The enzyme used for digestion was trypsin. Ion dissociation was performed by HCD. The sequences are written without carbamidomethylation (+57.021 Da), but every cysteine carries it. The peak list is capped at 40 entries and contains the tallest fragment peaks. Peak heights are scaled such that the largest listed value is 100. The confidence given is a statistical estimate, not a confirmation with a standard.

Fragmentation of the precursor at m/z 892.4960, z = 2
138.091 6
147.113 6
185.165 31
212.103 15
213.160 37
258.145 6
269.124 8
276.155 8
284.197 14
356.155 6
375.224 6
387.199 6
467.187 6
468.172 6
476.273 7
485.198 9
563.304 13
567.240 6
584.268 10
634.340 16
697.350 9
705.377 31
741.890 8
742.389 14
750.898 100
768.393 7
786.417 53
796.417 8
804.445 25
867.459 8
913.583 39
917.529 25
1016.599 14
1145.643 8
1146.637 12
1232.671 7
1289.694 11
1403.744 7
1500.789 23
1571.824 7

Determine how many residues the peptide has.
Length: 18 residues.

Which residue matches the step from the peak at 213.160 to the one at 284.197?
The distance between the peaks is 71.037, which fits the residue mass of alanine (A), 71.037.

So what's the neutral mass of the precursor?
From (m/z − 1.00728) × 2 we get 1782.977 Da.

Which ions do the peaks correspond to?
147.113: y1 +K
276.155: y2 +E
375.224: y3 +V
476.273: y4 +T
563.304: y5 +S
634.340: y6 +A
705.377: y7 +A
804.445: y8 +V
917.529: y9 +L
1016.599: y10 +V
1145.643: y11 +E
1232.671: y12 +S
1289.694: y13 +G
1403.744: y14 +N
1500.789: y15 +P
750.898: y15^2
1571.824: y16 +A
786.417: y16^2
213.160: b2 +VI
284.197: b3 +A
768.393: b8
867.459: b9 +V
258.145: y2-H2O
741.890: y15-H2O^2
742.389: y15-NH3^2
185.165: a2
212.103: internal-PN
269.124: internal-PNG
356.155: internal-PNGS
485.198: internal-PNGSE
584.268: internal-PNGSEV
1146.637: y11 M+1

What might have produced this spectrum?
  VIAPNGSEVLVAASTVEK	99%

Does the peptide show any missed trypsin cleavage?
Zero.

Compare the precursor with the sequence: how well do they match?
The calculated m/z is 892.4936, so the error is +2.6 ppm.

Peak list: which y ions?
y1, y2, y3, y4, y5, y6, y7, y8, y9, y10, y11, y12, y13, y14, y15 and y16.

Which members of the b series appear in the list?
b2, b3, b8 and b9.